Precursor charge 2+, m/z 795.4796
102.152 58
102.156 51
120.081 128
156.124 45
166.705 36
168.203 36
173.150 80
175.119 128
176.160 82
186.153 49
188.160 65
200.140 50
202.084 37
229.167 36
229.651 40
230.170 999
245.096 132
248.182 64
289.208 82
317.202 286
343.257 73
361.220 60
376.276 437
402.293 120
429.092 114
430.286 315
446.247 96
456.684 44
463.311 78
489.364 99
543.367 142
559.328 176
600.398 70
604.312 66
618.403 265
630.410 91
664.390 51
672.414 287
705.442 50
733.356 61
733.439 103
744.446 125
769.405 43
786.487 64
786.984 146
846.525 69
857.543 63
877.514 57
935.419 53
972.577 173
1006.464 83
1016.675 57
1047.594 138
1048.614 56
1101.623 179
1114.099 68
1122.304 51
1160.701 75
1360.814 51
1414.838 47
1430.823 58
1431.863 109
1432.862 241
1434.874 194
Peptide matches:
1. (tmt)-SLLSNLDEIK(tmt), probability 99%
Mods: a TMT 6/10/11-plex tag on the N-terminus and a TMT 6/10/11-plex tag on K10
Elemental formula: C65[13C]8H126N14[15N]2O22
Calculated monoisotopic mass: 1588.9442 Da
Precursor error: +0.3 ppm
Explained intensity: 46%
Backbone bonds with an ion: 9 of 9
Protein match: Programmed cell death 6-interacting protein (Pdcd6ip, Q9QZA2)
Taxon: Rattus norvegicus
Neutral mass: 1588.945 Da
Order not shown by the fragments: none
Peaks accounted for:
230.17: tag ion
376.28: y1
430.29: b2
317.20: b1
618.40: y3
543.37: b3
1047.59: y7
744.45: b5
402.29: a2
733.44: y4
489.36: y2
630.41: b4
289.21: a1
600.40: y3-H2O
846.53: y5
786.49: precursor-H2O^2
857.54: b6

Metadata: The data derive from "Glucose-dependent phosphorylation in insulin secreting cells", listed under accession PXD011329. Species of origin: Rattus norvegicus. Sample details: strain: INS-1E; material: cell lysate; medium: Krebs-Ringer bicarbonate HEPES buffer; multiplexed conditions: high glucose 16.7 mM and low glucose 2.5 mM at 5, 30 and 60 min. Proteolysis: trypsin. Source instrument: LTQ Orbitrap Elite.